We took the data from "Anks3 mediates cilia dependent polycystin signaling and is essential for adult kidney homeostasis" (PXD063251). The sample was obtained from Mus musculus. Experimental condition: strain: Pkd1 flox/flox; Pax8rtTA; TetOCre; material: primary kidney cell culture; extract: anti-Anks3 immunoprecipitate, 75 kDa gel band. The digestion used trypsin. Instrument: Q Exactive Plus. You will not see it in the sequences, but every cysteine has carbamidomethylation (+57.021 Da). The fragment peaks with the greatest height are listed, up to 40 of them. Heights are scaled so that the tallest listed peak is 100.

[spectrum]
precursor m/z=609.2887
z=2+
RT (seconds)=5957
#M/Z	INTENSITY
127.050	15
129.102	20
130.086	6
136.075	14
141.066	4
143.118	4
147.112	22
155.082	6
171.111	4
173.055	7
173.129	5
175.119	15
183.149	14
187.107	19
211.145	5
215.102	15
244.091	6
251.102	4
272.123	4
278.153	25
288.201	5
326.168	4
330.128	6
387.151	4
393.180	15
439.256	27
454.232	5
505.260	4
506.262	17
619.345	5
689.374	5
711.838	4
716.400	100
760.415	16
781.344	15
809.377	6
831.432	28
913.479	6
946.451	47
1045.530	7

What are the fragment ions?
[(129.102, "y1-H2O"), (130.086, "y1-NH3"), (147.112, "y1"), (173.055, "b2"), (183.149, "int(PL-CO)"), (187.107, "int(DV-CO)"), (211.145, "int(PL)"), (215.102, "int(DV)"), (272.123, "b3"), (278.153, "y2"), (326.168, "int(DPL)"), (330.128, "int(DVD)"), (387.151, "b4"), (393.180, "y3"), (439.256, "int(DPLL)"), (506.262, "y4"), (619.345, "y5"), (716.400, "y6"), (831.432, "y7"), (946.451, "y8"), (1045.530, "y9")]

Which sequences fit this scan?
GDVDDPLLDMK (99%)

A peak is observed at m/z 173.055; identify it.
m/z: 173.055 | Ion: b2 | Description: the first 2 residues (GD), charge 1+

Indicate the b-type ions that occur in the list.
b2, b3 and b4.

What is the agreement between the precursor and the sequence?
That is an error of -1.4 ppm, since the calculated m/z is 609.2896.